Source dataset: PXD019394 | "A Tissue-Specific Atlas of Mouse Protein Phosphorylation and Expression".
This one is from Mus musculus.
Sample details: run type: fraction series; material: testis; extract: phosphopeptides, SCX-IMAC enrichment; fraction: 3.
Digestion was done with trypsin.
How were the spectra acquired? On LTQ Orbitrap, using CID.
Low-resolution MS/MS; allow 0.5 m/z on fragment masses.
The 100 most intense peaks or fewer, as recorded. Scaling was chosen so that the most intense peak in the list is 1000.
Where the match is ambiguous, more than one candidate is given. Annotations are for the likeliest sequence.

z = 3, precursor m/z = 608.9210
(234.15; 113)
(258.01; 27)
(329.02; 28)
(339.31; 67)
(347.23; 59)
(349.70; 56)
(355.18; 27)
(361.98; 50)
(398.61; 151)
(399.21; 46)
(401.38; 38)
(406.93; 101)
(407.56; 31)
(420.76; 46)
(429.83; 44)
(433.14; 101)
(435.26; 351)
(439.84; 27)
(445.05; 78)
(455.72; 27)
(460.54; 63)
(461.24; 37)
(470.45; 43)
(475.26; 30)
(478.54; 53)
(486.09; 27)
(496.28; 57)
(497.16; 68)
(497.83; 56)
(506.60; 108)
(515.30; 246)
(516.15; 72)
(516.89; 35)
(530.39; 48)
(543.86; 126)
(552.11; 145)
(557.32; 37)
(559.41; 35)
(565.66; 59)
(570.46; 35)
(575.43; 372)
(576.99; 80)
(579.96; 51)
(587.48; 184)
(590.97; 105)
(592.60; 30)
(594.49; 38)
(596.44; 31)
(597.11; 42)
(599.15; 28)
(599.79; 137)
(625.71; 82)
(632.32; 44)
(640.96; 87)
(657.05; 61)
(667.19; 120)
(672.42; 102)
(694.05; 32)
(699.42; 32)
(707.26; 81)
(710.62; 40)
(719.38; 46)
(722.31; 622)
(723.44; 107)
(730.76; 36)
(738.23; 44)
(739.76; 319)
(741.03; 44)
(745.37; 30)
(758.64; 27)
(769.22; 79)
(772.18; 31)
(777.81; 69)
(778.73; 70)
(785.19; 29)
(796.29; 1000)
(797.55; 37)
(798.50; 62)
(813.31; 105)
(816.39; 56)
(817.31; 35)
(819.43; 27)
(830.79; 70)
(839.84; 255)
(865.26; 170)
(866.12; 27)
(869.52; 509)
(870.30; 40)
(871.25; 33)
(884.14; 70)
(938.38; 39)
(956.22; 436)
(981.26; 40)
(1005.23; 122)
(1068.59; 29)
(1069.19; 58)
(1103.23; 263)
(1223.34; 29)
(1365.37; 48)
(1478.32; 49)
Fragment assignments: 234.15 y2, 347.23 y3, 575.43 y5, 722.31 y6, 869.52 y7, 435.26 y7++, 515.30 y8++, 579.96 y9++, 745.37 y12++, 667.19 b6, 398.61 b7++, 956.22 b8, 1103.23 b9, 552.11 b9++, 625.71 b10++, 1365.37 b11, 739.76 b12++, 839.84 b14++, 557.32 y5-H2O, 349.70 b7-H3PO4++, 429.83 b8-H3PO4++, 576.99 b10-H3PO4++, 796.29 b13++ or b7, 723.44 y6 13C
Proposed peptide: APS[Phospho]SDEEC[Carbamidomethyl]FFDLLSK (0.50); else APSS[Phospho]DEEC[Carbamidomethyl]FFDLLSK (0.45)
Localization is not certain.
Species: Mus musculus